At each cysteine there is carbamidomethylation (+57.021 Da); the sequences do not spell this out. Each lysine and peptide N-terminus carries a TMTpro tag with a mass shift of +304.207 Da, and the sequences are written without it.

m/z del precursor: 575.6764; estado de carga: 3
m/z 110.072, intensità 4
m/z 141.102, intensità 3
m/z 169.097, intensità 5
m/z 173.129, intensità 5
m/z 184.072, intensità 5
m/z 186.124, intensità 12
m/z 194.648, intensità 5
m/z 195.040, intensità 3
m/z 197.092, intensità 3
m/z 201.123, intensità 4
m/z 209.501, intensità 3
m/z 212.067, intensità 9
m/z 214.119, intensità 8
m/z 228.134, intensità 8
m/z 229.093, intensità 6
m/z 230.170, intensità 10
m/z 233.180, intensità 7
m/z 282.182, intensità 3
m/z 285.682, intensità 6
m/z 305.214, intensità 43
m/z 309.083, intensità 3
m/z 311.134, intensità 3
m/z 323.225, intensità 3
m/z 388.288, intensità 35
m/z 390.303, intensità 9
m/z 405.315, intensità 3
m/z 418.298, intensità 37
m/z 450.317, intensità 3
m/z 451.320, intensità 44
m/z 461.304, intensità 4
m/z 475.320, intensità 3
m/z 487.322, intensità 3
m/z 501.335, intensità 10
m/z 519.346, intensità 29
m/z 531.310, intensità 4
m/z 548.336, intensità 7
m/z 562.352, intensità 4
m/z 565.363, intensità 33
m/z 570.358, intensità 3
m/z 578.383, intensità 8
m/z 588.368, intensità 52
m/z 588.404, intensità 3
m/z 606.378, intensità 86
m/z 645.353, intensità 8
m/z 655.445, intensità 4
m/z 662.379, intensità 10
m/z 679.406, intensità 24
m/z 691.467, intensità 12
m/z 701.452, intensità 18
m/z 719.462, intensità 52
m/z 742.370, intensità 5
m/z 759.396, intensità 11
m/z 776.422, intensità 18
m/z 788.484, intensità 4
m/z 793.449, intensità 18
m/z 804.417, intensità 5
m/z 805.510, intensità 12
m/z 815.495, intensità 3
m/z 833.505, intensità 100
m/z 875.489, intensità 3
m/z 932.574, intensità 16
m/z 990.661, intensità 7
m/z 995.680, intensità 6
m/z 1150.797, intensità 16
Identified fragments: 451.320 [y1 +K] | 565.363 [y2 +N] | 679.406 [y3 +N] | 793.449 [y4 +N] | 418.298 [b1 +L] | 519.346 [b2 +T] | 606.378 [b3 +S] | 719.462 [b4 +L] | 833.505 [b5 +N] | 932.574 [b6 +V] | 548.336 [y2-NH3] | 662.379 [y3-NH3] | 776.422 [y4-NH3] | 875.489 [y5-NH3] | 501.335 [b2-H2O] | 588.368 [b3-H2O] | 701.452 [b4-H2O] | 815.495 [b5-H2O] | 390.303 [a1] | 578.383 [a3] | 691.467 [a4] | 805.510 [a5] | 173.129 [int(SL-CO)] | 186.124 [int(NV-CO)] | 201.123 [int(SL)] | 214.119 [int(NV)] | 228.134 [int(LN)] | 229.093 [int(NN)] | 305.214 [tag ion]
Best hit: LTSLNVNNNK [0.99]
Modified residues: only the fixed ones; Bond coverage: 9 of 9; Stretches of unproven order: none

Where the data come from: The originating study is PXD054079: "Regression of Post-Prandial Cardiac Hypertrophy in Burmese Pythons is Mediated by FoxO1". Taxonomy: Python bivittatus. Recorded for this sample: material: heart ventricle tissue; mixed: pooled feeding timepoints (TMT multiplex). The proteins were cleaved with trypsin. The spectra were recorded on Q Exactive HF-X. Processing: isotope clusters collapsed and converted to charge 1; other peaks left as measured.